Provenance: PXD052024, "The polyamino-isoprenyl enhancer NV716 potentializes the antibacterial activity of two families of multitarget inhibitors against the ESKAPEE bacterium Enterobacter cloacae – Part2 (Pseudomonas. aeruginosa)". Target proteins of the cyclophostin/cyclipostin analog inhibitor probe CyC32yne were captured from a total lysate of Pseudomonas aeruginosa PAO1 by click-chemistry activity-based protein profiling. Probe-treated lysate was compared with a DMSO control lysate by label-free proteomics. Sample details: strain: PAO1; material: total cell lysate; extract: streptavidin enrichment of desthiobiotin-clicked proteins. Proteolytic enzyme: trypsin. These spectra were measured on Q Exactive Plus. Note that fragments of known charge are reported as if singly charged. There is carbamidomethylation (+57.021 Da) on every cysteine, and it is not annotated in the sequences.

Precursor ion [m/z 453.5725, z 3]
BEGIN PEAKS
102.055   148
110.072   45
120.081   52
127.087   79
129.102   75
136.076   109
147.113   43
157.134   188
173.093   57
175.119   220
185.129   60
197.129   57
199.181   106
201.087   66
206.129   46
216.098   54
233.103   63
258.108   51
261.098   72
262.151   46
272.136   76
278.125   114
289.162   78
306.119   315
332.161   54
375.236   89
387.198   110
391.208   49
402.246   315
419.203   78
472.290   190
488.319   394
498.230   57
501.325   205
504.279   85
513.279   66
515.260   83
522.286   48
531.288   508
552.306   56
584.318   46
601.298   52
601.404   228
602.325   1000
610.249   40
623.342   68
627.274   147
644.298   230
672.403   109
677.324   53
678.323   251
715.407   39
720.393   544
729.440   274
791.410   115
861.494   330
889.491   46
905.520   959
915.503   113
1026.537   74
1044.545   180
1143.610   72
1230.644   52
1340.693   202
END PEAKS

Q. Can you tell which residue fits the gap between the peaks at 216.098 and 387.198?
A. The gap amounts to 171.100; the matching residue is lysine (K) with carbamylation at residue mass 171.101.

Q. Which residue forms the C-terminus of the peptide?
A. R = arginine.

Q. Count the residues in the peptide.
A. Number of residues: 11.

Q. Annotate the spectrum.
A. 175.119 y(1) +R | 289.162 y(2) +N | 402.246 y(3) +I | 531.288 y(4) +E | 602.325 y(5) +A | 715.407 y(6) +I | 1143.610 y(9) +K[+43.0058]QE | 216.098 b(2) +NT | 387.198 b(3) +K[+43.0058] | 515.260 b(4) +Q | 644.298 b(5) +E | 272.136 y(2)-NH3 | 513.279 y(4)-H2O | 584.318 y(5)-H2O | 498.230 b(4)-NH3 | 627.274 b(5)-NH3 | 102.055 imm. E

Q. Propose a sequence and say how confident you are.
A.
* NTK[+43.0058]QEIAEINR: 85%

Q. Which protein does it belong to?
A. Keratin, type II cytoskeletal 6A (KRT6A, P02538, Homo sapiens), residues 376 to 386; it is shared, with other genes numbering 1.

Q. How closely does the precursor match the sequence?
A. We calculate m/z 453.5723, so the error is +0.5 ppm.

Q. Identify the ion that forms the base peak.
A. The peak at m/z 602.325 belongs to y(5), i.e. the last 5 residues (AEINR), charge 1+.